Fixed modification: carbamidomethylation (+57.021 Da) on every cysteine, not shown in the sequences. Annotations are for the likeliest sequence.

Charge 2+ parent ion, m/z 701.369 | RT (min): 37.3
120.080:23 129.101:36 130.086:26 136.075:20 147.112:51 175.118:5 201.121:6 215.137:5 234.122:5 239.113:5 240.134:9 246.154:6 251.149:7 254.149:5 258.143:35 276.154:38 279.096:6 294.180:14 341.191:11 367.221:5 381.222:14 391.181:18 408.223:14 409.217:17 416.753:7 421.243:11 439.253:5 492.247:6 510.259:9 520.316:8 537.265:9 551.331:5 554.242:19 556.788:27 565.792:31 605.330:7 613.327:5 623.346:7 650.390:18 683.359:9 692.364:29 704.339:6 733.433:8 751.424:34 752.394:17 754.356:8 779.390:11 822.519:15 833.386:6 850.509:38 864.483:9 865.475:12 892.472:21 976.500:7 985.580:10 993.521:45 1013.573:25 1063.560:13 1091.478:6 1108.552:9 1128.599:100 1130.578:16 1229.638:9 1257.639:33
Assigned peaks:
147.112,y(1)
294.180,y(2)
408.223,y(3)
537.265,y(4)
779.390,y(6)
892.472,y(7)
993.521,y(8)
1130.578,y(9)
565.792,y(9)^2
409.217,b(4)
510.259,b(5)
623.346,b(6)
752.394,b(7)
865.475,b(8)
1108.552,b(10)
129.101,y(1)-H2O
130.086,y(1)-NH3
556.788,y(9)-H2O^2
613.327,y(10)-H2O^2
254.149,b(3)-H2O
976.500,b(9)-H2O
381.222,a(4)
692.364,precursor-H2O^2
120.080,F immonium
ID: GTLHTLEIENFK - confident
Modifications: none
Theoretical neutral mass: 1400.7300 Da
Intensity explained: 43%
Protein: Structural maintenance of chromosomes protein 1 (him-1, O01789)
Position in protein: 14-25
Protein's organism: Caenorhabditis elegans
Neutral mass: 1400.723 Da
Order taken from the database: G1-L3

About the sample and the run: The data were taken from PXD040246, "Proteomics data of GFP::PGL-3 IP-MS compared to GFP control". The specimen is from Caenorhabditis elegans. Enzyme used for proteolysis: trypsin. Spectra were acquired by HCD fragmentation; the instrument was Orbitrap Exploris 480.